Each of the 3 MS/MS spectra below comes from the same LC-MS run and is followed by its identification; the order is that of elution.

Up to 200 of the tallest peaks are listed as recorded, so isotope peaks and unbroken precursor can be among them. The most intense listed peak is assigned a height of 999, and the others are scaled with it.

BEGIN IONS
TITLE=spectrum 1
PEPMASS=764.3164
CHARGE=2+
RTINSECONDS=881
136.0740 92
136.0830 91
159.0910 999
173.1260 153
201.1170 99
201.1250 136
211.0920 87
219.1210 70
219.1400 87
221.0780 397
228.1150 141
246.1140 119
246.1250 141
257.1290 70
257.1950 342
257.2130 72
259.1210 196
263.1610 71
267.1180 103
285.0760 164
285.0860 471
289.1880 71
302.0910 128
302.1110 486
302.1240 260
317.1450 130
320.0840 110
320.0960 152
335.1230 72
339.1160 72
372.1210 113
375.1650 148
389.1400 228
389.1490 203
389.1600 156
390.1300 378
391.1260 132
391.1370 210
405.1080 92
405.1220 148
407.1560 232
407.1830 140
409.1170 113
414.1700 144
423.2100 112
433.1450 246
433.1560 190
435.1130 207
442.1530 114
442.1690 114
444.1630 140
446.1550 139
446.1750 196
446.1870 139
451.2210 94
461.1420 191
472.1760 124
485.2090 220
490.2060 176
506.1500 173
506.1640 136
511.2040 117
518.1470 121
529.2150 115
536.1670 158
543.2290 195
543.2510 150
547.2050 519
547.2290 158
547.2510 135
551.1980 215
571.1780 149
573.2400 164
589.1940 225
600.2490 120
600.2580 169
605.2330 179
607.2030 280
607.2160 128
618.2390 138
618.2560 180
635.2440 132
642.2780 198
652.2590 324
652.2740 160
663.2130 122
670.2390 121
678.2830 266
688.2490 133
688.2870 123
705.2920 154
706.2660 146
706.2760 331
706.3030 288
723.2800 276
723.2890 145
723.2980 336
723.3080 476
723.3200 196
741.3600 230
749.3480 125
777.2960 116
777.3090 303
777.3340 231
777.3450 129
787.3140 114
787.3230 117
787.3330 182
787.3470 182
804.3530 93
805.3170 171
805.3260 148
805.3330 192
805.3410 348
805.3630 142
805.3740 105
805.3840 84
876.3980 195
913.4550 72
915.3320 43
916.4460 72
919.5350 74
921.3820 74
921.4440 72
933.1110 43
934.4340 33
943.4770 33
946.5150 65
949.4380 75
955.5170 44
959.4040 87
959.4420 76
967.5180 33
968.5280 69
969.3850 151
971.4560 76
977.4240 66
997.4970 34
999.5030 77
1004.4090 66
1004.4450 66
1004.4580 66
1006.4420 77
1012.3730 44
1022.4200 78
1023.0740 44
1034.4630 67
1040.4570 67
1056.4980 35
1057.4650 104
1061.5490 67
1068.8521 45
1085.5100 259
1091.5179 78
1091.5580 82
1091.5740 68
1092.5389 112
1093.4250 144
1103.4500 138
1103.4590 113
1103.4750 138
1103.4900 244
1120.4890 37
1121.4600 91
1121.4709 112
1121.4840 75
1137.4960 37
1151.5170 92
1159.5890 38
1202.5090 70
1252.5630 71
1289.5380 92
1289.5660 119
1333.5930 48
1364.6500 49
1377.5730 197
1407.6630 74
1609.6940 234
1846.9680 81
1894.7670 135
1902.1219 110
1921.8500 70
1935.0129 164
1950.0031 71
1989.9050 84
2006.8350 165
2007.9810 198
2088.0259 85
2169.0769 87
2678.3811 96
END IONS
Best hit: VTDDGM[Oxidation]AVATGSWDS
Match confidence: high, 99%
PTMs: oxidation on M6 | Mass error: -0.8 ppm | Neutral mass: 1526.618 Da
Interpreted peaks:
221.0780 y2 +DS
407.1560 y3 +W
652.2590 y6 +TGS
723.2980 y7 +A
1040.4570 y10 +M[Oxidation]AV
201.1250 b2 +VT
635.2440 b6
706.2760 b7 +A
805.3410 b8 +V
977.4240 b10 +AT
1034.4630 b11 +G
1121.4840 b12 +S
389.1490 y3-H2O
705.2920 y7-H2O
804.3530 y8-H2O
1022.4200 y10-H2O
642.2780 b7-CH4SO
787.3330 b8-H2O
959.4040 b10-H2O
1103.4750 b12-H2O
1289.5660 b13-H2O
173.1260 a2
678.2830 a7
777.3450 a8
949.4380 a10
317.1450 internal ATGS
159.0910 immonium W

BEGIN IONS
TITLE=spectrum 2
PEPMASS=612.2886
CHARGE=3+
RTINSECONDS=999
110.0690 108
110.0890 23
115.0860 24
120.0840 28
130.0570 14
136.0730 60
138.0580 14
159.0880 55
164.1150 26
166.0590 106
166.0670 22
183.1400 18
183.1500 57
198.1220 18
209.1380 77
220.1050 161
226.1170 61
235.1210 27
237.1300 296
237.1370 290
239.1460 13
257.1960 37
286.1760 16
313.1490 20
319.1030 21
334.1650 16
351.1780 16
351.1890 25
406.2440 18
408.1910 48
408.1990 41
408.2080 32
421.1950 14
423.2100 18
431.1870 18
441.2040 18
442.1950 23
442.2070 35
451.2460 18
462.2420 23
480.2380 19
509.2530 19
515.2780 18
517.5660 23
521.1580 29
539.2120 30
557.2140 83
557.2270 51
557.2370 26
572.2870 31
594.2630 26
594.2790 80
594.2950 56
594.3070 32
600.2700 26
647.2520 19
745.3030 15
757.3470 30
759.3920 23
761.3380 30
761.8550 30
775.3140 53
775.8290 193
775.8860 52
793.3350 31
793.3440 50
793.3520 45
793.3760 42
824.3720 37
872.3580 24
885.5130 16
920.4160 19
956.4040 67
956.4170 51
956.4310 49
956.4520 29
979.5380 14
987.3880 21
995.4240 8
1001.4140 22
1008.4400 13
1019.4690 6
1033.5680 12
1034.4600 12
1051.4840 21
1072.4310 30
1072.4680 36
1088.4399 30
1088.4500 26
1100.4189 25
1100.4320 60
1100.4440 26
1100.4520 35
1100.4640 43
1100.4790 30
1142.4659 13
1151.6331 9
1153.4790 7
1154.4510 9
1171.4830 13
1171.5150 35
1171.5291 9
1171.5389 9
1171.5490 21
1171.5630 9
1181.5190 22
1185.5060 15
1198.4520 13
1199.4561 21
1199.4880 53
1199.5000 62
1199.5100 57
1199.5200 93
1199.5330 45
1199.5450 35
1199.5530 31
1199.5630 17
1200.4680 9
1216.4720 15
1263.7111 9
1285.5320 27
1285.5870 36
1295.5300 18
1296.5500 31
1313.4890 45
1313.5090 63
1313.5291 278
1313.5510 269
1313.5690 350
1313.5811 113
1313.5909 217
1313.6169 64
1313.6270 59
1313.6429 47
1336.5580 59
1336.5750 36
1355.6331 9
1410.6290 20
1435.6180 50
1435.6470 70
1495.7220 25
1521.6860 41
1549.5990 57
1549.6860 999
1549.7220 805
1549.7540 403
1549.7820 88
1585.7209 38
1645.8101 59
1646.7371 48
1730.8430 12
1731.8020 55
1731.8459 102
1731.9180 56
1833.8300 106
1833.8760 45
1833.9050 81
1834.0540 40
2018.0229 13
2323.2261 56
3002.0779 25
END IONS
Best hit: VHPQSEDYWGHVNPIG
Match confidence: high, 99%
PTMs: none | Mass error: +0.3 ppm | Neutral mass: 1833.844 Da
Interpreted peaks:
286.1760 y3 +PIG
237.1370 b2 +VH
462.2420 b4 +PQ
793.3440 b7 +SED
956.4170 b8 +Y
1199.5100 b10 +WG
600.2700 b10^2
1336.5750 b11 +H
1435.6470 b12 +V
1549.6860 b13 +N
1646.7371 b14 +P
1181.5190 b10-H2O
209.1380 a2
1171.5150 a10
1521.6860 a13
313.1490 internal PQS
351.1780 internal HVN
408.1990 internal GHVN
442.1950 internal PQSE
480.2380 internal WGHV
110.0690 immonium H
136.0730 immonium Y

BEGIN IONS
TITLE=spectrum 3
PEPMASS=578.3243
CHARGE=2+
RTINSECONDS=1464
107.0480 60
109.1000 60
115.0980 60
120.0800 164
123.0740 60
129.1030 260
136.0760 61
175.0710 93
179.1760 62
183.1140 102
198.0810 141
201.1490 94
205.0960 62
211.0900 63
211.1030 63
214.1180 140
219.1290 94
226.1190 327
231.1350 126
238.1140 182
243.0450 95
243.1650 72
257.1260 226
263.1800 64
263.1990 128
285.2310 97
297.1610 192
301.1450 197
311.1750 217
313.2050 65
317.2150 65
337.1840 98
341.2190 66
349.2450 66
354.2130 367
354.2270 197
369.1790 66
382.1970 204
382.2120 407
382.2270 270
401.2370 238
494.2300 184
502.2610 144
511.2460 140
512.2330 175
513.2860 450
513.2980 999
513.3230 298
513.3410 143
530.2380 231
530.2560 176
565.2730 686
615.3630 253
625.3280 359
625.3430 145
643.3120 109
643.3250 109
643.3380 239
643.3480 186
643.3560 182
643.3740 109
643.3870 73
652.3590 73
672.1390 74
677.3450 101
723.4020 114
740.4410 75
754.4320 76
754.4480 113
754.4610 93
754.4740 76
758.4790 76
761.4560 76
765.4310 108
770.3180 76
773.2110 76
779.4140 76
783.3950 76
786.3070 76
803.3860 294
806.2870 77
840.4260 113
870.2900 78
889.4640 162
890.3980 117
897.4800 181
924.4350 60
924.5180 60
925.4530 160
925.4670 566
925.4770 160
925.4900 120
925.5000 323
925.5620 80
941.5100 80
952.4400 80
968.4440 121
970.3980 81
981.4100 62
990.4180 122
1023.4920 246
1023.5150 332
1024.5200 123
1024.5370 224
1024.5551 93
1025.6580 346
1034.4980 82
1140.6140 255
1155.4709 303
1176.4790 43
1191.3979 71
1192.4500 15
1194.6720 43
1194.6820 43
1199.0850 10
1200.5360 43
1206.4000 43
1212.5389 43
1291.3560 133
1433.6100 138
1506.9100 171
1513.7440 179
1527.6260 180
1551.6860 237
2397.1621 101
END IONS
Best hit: SSVGAAGIPAGGVL
Match confidence: fairly high, 90%
PTMs: none | Mass error: +3.9 ppm | Neutral mass: 1154.634 Da
Interpreted peaks:
513.2980 y6
754.4480 y9 +AGI
175.0710 b2 +SS
530.2560 b7
643.3380 b8 +I
925.4770 b12
1024.5370 b13 +V
625.3280 b8-H2O
502.2610 a7
897.4800 a12

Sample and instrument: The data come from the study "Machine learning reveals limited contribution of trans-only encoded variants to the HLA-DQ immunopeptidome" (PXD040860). The sample is from Homo sapiens. HLA-DQ-bound peptides were purified with an HLA-DQ-specific antibody from 16 HLA-homozygous B lymphoblastoid cell lines covering 14 frequent HLA-DQ molecules. The data were used to train and evaluate a peptide presentation predictor and to test whether trans-only HLA-DQ alpha/beta variants contribute to the HLA-DQ immunopeptidome. Each cell line's eluate was fractionated by reversed-phase HPLC, and each fraction was run separately. Conditions of this sample: run type: fraction series; strain: IHW09090; material: HLA-homozygous B lymphoblastoid cells; medium: RPMI with 15% fetal bovine serum and sodium pyruvate; extract: HLA-DQ-bound peptides (SPVL3 antibody affinity eluate); fraction: RP-HPLC fraction 21. Which protease was used? None; the peptides were measured undigested. The mass spectrometer was TripleTOF 5600.